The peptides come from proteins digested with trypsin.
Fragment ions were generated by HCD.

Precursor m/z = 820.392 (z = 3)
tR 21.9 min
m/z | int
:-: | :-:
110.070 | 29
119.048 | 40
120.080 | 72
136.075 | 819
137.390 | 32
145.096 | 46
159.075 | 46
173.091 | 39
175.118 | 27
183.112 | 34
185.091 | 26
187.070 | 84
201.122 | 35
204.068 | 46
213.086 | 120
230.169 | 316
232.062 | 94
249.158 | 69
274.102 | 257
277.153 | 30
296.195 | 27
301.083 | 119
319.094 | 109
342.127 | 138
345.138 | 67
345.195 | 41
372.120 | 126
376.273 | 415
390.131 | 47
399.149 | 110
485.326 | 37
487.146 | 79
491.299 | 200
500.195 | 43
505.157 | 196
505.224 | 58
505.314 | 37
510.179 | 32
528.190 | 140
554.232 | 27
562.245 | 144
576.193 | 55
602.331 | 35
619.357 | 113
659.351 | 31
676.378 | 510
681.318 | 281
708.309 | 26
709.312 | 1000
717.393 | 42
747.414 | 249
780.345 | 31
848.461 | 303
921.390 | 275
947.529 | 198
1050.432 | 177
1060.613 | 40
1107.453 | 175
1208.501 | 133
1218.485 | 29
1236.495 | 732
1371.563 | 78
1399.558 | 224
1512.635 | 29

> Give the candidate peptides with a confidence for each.
1. [+229.1629]-DC[+57.0215]GFPDEGEYIVTAGQDK[+229.1629]: secure

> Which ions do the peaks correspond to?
{"376.27": "y1", "491.30": "y2", "619.36": "y3", "676.38": "y4", "747.41": "y5", "848.46": "y6", "947.53": "y7", "1060.61": "y8", "345.20": "b1", "505.22": "b2", "562.25": "b3", "709.31": "b4", "921.39": "b6", "1050.43": "b7", "1107.45": "b8", "1236.50": "b9", "1399.56": "b10", "1512.64": "b11", "602.33": "y3-NH3", "659.35": "y4-NH3", "1218.49": "b9-H2O", "681.32": "a4", "1208.50": "a9", "1371.56": "a10", "145.10": "int. TA-CO", "159.08": "int. EG-CO", "173.09": "int. TA", "183.11": "int. VT-H2O", "185.09": "int. PD-CO", "187.07": "int. EG", "201.12": "int. VT", "213.09": "int. PD", "249.16": "int. YI-CO", "277.15": "int. YI", "342.13": "int. PDE", "399.15": "int. PDEG", "528.19": "int. PDEGE", "120.08": "immonium F", "136.08": "immonium Y", "230.17": "cleaved tag"}